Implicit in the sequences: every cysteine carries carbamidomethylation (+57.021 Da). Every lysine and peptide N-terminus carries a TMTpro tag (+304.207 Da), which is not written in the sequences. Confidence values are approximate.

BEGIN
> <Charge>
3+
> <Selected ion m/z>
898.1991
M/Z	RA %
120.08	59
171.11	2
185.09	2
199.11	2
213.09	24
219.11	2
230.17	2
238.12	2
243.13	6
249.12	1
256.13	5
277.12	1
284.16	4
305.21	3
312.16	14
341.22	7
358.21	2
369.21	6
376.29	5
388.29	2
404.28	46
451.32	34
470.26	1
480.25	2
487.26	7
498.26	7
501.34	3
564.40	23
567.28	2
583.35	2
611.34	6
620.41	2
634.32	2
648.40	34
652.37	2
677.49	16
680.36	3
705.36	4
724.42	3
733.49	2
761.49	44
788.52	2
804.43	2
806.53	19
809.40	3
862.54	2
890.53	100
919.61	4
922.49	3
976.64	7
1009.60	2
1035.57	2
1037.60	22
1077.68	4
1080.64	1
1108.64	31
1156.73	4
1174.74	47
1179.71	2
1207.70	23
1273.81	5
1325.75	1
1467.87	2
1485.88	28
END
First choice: VPFLEFAVPDVPTGIELLK
Assignment confidence: high, 99%
Other possibilities: none
PTMs: only the fixed ones; Precursor mass error: +0.2 ppm; Bond coverage: 17 of 18; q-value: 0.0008; Protein's organism: Python bivittatus; Stretches of unproven order: P9-D10
Fragment ions: 451.32 -> y1; 564.40 -> y2; 677.49 -> y3; 806.53 -> y4; 919.61 -> y5; 976.64 -> y6; 1077.68 -> y7; 1174.74 -> y8; 1273.81 -> y9; 1485.88 -> y11; 404.28 -> b1; 501.34 -> b2; 648.40 -> b3; 761.49 -> b4; 890.53 -> b5; 1037.60 -> b6; 1108.64 -> b7; 1207.70 -> b8; 788.52 -> y4-H2O; 1156.73 -> y8-H2O; 1467.87 -> y11-H2O; 376.29 -> a1; 620.41 -> a3; 733.49 -> a4; 862.54 -> a5; 1009.60 -> a6; 1080.64 -> a7; 1179.71 -> a8; 171.11 -> internal-AV; 185.09 -> internal-PD-CO; 199.11 -> internal-PT; 213.09 -> internal-PD; 219.11 -> internal-FA; 238.12 -> internal-PTG-H2O; 243.13 -> internal-LE; 249.12 -> internal-EF-CO; 256.13 -> internal-PTG; 277.12 -> internal-EF; 312.16 -> internal-VPD; 358.21 -> internal-PFL; 369.21 -> internal-PTGI; 487.26 -> internal-PFLE; 498.26 -> internal-PTGIE; 567.28 -> internal-PDVPTG; 611.34 -> internal-PTGIEL; 634.32 -> internal-PFLEF; 705.36 -> internal-PFLEFA; 120.08 -> imm F; 305.21 -> whole tag

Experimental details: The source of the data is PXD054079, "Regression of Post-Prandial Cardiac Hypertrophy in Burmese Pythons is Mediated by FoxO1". Sample organism: Python bivittatus. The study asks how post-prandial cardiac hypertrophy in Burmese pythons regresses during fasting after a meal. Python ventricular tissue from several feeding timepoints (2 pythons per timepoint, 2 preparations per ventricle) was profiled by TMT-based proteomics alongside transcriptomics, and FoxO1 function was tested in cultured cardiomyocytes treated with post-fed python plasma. Recorded for this sample: material: heart ventricle tissue; mixed: pooled feeding timepoints (TMT multiplex). Protein digestion was performed with trypsin. Source instrument: Q Exactive HF-X. Fragments with a clear isotope pattern were recalculated as singly charged ions.